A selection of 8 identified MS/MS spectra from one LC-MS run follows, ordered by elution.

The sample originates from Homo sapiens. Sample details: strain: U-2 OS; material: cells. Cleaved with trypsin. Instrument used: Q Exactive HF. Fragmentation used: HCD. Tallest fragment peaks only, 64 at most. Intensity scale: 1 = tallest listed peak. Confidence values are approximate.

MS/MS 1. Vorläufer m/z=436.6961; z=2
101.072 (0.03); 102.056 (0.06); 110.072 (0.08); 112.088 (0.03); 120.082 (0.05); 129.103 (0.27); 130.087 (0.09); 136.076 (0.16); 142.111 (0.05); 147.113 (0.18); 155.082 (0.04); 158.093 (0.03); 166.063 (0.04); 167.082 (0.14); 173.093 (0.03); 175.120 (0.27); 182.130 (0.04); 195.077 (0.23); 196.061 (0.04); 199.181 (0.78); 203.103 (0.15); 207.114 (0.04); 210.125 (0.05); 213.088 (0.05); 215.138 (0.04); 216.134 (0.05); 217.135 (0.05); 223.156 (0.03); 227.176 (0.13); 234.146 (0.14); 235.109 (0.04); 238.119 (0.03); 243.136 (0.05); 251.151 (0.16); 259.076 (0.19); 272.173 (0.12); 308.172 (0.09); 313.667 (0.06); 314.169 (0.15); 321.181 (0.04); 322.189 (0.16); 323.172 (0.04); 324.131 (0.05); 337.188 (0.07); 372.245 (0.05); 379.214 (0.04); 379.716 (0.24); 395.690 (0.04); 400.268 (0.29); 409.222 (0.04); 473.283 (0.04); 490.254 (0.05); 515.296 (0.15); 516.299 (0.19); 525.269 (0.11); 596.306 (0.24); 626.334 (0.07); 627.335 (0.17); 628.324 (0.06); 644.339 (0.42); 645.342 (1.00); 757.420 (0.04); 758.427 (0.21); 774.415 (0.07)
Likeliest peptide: EM(+15.99)ASGFSK (0.90)
Precursor error: +3.5 ppm
Cleavages seen: 4 of 7
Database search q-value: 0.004
Protein match: Membrane-bound acylglycerophosphatidylinositol O-acyltransferase MBOAT7 (MBOAT7, Q96N66)
Peaks accounted for: 102.056: a1, 120.082: immonium F, 129.103: y1-H2O, 130.087: y1-NH3, 147.113: y1, 213.088: b2-CH4SO, 216.134: y2-H2O, 234.146: y2, 259.076: b2-H2O, 525.269: y5, 596.306: y6

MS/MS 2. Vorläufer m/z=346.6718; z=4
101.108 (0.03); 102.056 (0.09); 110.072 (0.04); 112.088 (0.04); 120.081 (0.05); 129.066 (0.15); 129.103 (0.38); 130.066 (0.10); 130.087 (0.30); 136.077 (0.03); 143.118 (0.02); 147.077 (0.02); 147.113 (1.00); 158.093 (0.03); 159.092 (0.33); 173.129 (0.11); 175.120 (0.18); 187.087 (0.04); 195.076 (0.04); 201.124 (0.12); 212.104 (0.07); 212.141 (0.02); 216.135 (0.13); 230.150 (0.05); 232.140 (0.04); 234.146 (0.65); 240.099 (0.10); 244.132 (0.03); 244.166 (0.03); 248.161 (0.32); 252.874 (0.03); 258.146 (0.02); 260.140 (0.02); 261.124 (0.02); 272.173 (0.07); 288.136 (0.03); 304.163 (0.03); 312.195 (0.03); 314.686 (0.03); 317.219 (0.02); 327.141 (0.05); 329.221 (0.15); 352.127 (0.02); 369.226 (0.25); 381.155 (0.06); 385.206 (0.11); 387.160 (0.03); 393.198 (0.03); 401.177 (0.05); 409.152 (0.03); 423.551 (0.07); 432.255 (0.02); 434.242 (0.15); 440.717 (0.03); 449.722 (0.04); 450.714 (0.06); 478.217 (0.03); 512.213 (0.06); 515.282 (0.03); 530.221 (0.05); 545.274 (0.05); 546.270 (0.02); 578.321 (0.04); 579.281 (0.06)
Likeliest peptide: DDRVEERDPPR (0.90)
Precursor error: +3.1 ppm
Cleavages seen: 8 of 10
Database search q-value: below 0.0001
Protein match: Eukaryotic translation initiation factor 3 subunit A (EIF3A, Q14152)
Peaks accounted for: 102.056: immonium E, 112.088: immonium R-NH3, 158.093: y1-NH3, 175.120: y1, 272.173: y2, 369.226: y3, 385.206: y6(2+), 387.160: b3, 423.551: y10(3+), 440.717: y7-H2O(2+), 449.722: y7(2+), 450.714: b7(2+)

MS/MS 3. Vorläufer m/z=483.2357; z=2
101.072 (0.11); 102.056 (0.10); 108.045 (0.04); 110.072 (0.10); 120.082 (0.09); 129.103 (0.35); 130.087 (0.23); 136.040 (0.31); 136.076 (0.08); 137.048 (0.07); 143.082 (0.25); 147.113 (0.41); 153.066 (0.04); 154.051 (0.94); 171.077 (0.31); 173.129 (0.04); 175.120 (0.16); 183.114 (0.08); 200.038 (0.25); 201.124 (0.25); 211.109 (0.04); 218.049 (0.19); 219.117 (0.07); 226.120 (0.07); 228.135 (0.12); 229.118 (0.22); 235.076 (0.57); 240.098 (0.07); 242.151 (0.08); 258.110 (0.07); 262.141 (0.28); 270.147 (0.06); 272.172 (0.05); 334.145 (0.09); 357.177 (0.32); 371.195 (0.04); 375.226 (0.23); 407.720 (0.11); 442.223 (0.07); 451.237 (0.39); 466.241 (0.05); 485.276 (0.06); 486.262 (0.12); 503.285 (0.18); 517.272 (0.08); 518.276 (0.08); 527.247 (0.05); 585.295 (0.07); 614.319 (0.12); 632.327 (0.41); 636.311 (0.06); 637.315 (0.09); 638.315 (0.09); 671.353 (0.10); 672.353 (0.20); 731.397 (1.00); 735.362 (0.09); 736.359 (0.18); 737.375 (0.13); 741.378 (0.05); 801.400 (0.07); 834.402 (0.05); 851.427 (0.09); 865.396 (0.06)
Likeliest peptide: SM(+15.99)VEQLDK (0.99)
Precursor error: +3.4 ppm
Cleavages seen: 6 of 7
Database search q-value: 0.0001
Protein match: BRCA2 and CDKN1A-interacting protein (BCCIP, Q9P287)
Peaks accounted for: 101.072: immonium Q, 102.056: immonium E, 129.103: y1-H2O, 130.087: y1-NH3, 147.113: y1, 171.077: b2-CH4SO, 235.076: b2, 262.141: y2, 270.147: b3-CH4SO, 334.145: b3, 357.177: int. VEQ, 371.195: int. EQL, 375.226: y3, 451.237: prec-CH4SO(2+), 485.276: y4-H2O, 486.262: y4-NH3, 503.285: y4, 527.247: b5-CH4SO, 614.319: y5-H2O, 632.327: y5, 731.397: y6

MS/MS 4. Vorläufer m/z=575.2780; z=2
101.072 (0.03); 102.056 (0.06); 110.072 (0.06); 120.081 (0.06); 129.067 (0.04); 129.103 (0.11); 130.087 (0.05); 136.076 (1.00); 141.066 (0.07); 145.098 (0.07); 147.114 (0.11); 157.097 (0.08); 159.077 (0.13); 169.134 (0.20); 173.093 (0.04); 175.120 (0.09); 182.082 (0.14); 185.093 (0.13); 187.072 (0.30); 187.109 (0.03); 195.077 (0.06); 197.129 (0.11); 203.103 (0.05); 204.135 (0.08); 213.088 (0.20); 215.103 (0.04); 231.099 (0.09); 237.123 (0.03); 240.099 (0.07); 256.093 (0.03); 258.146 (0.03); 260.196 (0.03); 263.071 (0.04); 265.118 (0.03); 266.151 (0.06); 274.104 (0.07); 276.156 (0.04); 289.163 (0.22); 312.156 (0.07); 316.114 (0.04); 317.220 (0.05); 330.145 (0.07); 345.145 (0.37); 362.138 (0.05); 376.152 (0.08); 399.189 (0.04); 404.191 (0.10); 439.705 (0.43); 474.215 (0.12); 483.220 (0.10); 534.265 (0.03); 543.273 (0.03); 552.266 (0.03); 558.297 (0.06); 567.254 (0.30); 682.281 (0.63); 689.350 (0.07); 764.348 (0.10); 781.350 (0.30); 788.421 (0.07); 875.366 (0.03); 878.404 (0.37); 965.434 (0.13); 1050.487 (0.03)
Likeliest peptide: VDM(+15.99)VNEEIGK (0.90)
Precursor error: +2.7 ppm
Cleavages seen: 7 of 9
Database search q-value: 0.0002
Protein match: Elongation factor-like GTPase 1 (EFL1, Q7Z2Z2)
Peaks accounted for: 102.056: immonium E, 129.103: y1-H2O, 130.087: y1-NH3, 147.114: y1, 187.109: a2, 204.135: y2, 215.103: b2, 317.220: y3, 362.138: b3, 689.350: y6, 788.421: y7, 1050.487: y9
Another precursor seems to contribute: GESPVDYDGGR, charge 2, m/z 576.25; its peaks: 175.120: y1, 187.072: b2, 274.104: b3, 289.163: y3, 404.191: y4, 567.254: y5, 682.281: y6, 781.350: y7, 878.404: y8, 965.434: y9

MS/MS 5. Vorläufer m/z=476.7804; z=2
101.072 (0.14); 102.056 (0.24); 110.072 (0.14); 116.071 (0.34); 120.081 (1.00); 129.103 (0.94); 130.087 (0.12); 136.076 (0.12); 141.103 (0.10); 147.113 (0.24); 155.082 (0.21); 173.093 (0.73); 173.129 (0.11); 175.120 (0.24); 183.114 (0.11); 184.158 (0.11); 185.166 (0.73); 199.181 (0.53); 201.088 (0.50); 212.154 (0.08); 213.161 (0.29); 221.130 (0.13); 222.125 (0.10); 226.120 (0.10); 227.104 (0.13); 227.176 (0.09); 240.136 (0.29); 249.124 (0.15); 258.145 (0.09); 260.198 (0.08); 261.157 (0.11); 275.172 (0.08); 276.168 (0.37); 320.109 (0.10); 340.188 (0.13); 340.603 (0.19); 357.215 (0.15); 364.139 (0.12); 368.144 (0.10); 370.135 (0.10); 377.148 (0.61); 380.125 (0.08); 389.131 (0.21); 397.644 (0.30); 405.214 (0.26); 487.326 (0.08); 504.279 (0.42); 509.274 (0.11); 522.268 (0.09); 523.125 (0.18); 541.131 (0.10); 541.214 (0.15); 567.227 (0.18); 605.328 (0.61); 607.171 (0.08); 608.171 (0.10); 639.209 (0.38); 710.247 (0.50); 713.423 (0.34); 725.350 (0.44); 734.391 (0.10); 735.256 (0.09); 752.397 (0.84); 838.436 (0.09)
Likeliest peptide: (-17.03)-QKPELLNK (0.90)
Precursor error: +7.7 ppm
Cleavages seen: 4 of 7
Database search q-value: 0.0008
Protein match: FACT complex subunit SPT16 (SUPT16H, Q9Y5B9)
Peaks accounted for: 101.072: immonium Q, 102.056: immonium E, 129.103: y1-H2O, 130.087: y1-NH3, 147.113: y1, 222.125: b2-H2O, 240.136: b2, 261.157: y2, 357.215: y6(2+), 487.326: y4, 713.423: y6

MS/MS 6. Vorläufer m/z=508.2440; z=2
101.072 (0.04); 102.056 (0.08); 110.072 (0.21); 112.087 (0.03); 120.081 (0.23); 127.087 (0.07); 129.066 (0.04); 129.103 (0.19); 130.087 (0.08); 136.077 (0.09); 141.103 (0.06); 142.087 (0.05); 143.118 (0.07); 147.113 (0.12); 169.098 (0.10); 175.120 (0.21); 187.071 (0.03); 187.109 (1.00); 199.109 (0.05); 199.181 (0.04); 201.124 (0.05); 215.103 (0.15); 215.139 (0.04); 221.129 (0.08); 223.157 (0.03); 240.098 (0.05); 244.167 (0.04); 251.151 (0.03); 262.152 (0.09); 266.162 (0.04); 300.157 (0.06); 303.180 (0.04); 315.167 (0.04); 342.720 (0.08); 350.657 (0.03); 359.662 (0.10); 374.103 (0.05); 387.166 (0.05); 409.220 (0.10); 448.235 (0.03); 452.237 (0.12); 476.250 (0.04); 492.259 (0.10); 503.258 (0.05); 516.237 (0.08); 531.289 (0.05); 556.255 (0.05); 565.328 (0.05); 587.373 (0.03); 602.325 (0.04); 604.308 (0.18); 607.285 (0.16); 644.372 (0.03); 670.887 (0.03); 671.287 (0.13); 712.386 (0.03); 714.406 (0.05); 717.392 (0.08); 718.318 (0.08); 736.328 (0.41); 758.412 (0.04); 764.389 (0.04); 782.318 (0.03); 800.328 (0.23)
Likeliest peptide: (-17.03)-QQFLGHM(+15.99)R (0.90)
Precursor error: +2.9 ppm
Cleavages seen: 4 of 7
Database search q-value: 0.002
Protein match: Aspartyl/asparaginyl beta-hydroxylase (ASPH, Q12797)
Peaks accounted for: 101.072: immonium Q, 110.072: immonium H, 112.087: immonium R-NH3, 120.081: immonium F, 175.120: y1, 240.098: b2, 315.167: y5(2+), 387.166: b3, 452.237: y4-CH4SO, 516.237: y4

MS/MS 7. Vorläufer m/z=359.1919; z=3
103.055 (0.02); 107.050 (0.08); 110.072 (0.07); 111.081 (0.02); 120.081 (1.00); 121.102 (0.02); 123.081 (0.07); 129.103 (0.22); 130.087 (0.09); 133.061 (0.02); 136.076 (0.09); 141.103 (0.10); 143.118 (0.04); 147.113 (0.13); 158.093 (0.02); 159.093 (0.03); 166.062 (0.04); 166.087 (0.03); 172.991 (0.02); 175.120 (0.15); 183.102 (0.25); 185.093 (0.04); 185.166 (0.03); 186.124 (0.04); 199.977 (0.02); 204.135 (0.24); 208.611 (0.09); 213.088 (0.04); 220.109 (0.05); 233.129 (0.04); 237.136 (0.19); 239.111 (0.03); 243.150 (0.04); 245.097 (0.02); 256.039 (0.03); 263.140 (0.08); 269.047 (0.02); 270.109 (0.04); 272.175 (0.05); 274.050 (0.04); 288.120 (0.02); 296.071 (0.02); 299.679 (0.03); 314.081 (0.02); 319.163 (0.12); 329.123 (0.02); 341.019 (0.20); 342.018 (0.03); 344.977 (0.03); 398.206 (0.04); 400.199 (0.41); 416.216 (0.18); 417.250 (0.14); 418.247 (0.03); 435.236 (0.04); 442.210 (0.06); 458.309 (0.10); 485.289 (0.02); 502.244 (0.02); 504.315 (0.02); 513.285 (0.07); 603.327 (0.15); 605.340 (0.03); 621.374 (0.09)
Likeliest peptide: VHYLFPDGK (0.99)
Precursor error: +3.7 ppm
Cleavages seen: 7 of 8
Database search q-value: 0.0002
Protein match: Protein DPCD (DPCD, Q9BVM2)
Peaks accounted for: 110.072: immonium H, 120.081: immonium F, 129.103: y1-H2O, 130.087: y1-NH3, 136.076: immonium Y, 147.113: y1, 185.093: int. PD-CO, 186.124: y2-H2O, 204.135: y2, 208.611: y4(2+), 213.088: int. PD, 237.136: b2, 270.109: int. PDG, 319.163: y3, 398.206: y4-H2O, 400.199: b3, 416.216: y4, 485.289: a4, 513.285: b4

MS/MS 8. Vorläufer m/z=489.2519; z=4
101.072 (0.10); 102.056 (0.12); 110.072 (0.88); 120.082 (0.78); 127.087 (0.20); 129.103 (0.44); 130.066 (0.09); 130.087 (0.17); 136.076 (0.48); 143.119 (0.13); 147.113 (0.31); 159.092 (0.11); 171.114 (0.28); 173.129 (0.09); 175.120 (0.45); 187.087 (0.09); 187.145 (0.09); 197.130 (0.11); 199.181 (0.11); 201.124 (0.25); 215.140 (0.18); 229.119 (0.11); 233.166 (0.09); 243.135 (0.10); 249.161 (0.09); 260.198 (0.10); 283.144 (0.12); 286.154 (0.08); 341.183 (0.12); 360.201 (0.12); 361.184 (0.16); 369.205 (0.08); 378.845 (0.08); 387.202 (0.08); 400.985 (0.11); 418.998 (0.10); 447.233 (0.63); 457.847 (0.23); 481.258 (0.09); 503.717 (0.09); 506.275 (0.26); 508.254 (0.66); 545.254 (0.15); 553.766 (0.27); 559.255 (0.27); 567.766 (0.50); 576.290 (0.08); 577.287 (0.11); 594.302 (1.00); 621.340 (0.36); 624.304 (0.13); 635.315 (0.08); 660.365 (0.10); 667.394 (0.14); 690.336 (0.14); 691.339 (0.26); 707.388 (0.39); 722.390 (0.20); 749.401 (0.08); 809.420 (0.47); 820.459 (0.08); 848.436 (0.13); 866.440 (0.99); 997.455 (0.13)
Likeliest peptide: KSDVEDHSVHLLFSANR (0.90)
Precursor error: +4.1 ppm
Cleavages seen: 7 of 16
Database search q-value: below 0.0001
Protein match: Thymidylate kinase (DTYMK, P23919)
Peaks accounted for: 102.056: immonium E, 110.072: immonium H, 120.082: immonium F, 175.120: y1, 360.201: y3, 378.845: b10(3+), 447.233: y4, 559.255: b10-NH3(2+), 567.766: b10(2+), 576.290: y5-H2O, 594.302: y5, 624.304: b11(2+), 707.388: y6, 997.455: b9